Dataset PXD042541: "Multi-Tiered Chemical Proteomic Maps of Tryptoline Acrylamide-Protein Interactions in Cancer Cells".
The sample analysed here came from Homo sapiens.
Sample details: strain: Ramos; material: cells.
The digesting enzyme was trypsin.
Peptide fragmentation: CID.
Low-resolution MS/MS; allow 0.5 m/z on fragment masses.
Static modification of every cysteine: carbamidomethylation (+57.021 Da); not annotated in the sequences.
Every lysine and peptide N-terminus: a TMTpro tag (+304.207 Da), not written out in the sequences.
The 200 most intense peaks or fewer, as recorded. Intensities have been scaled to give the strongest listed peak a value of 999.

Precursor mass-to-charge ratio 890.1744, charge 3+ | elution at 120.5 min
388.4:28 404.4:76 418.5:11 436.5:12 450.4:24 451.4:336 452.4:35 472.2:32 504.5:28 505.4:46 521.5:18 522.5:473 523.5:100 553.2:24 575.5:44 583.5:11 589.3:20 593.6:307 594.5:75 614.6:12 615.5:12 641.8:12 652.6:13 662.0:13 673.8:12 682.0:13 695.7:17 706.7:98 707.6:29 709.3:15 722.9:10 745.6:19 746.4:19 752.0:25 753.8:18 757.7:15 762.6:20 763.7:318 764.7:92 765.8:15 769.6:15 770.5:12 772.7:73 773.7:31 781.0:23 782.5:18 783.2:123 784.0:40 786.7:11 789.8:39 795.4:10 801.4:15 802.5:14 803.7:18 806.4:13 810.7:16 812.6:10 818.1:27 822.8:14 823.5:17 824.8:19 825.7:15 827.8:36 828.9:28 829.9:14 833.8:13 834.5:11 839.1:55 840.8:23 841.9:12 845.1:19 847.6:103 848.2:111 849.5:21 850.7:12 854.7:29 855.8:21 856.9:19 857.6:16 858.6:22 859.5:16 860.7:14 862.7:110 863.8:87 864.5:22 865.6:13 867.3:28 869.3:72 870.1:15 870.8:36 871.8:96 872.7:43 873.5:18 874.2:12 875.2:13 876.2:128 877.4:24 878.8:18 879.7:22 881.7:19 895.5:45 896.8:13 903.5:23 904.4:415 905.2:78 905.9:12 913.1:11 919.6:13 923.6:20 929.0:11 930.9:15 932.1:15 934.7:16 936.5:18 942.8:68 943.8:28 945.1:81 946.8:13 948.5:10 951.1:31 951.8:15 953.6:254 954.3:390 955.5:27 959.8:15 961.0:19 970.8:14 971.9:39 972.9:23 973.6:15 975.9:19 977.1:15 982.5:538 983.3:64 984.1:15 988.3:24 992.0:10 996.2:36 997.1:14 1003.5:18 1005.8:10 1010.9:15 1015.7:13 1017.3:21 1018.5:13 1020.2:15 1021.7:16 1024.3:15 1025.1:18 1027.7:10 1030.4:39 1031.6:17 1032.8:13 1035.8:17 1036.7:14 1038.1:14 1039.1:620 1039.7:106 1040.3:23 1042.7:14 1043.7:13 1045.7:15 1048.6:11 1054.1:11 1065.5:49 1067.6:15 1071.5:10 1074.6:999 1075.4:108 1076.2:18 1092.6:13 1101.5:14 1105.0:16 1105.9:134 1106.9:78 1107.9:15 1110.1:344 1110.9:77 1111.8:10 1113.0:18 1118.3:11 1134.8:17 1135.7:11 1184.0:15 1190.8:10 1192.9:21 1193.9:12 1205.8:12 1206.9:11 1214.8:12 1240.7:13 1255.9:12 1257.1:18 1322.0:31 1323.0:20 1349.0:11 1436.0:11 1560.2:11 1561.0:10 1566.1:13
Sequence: VTPAVVAYSENEEIVGLAAK (prob. 99%)
Mass error: +1.3 ppm | Backbone bonds with an ion: 15 of 19 | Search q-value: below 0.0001 | Source protein: Heat shock 70 kDa protein 14 (HSPA14, Q0VDF9) | Measured neutral mass: 2667.501 Da
Annotation:
404.4 b1
451.4 y1
452.4 y1 iso1
504.5 y2-H2O
522.5 y2
523.5 y2 iso1
593.6 y3
594.5 y3 iso1
706.7 y4
707.6 y4 iso1
763.7 y5
764.7 y5 iso1
772.7 b5
773.7 b5 iso1
783.2 b12^2+
847.6 b13^2+
862.7 y6
871.8 b6
872.7 b6 iso1
904.4 b14^2+
942.8 b7
943.8 b7 iso1
953.6 b15^2+
982.5 b16^2+
1039.1 b17^2+
1074.6 b18^2+
1105.9 b8
1106.9 b8 iso1
1192.9 b9
1193.9 b9 iso1
1322.0 b10
1323.0 b10 iso1